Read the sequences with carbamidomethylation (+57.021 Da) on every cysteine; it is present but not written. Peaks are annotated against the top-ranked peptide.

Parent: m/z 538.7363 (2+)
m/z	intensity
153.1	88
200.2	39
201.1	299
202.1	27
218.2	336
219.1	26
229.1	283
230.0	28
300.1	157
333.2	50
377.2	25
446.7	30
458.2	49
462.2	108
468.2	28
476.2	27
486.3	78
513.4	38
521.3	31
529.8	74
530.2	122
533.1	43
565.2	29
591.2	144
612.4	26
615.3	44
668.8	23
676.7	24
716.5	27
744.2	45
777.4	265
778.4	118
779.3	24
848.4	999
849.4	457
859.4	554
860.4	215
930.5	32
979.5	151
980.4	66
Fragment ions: {"200.2": "y2-H2O+", "201.1": "a2+ or y2-NH3+", "218.2": "y2+", "229.1": "b2+", "300.1": "b3+", "333.2": "y3+", "458.2": "a4+", "462.2": "y4+", "468.2": "b4-H2O+", "486.3": "b4+", "529.8": "prec-H2O++", "591.2": "y5+", "615.3": "b5+", "744.2": "b6+", "777.4": "y6+", "778.4": "y6+ 13C", "848.4": "y7+", "849.4": "y7+ 13C", "859.4": "b7+", "860.4": "b7+ 13C", "930.5": "b8+", "979.5": "y8+", "980.4": "y8+ 13C"}
Top hit: PMAWEEDAK
Match confidence: 99%
Other possibilities: none
Calculated monoisotopic mass: 1075.4644 Da; Intensity explained: 88%; Bond coverage: 8 of 8; Protein: Glutathione transferase (AB1Y20_019016, A0AB34JQ96); Position in protein: 45-53; Taxon: Prymnesium parvum; Order not fixed by the main ion series: none

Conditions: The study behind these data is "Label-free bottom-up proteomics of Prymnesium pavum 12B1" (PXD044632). The sample was sourced from Prymnesium parvum. The sample: strain: 12B1; material: lyophilized cell pellet; extract: tryptic peptides (urea/SDS lysate). Protease for the digest: trypsin. Spectra were acquired by CID fragmentation; the instrument was Orbitrap Fusion. MS2 resolution: low (0.5 m/z tolerance).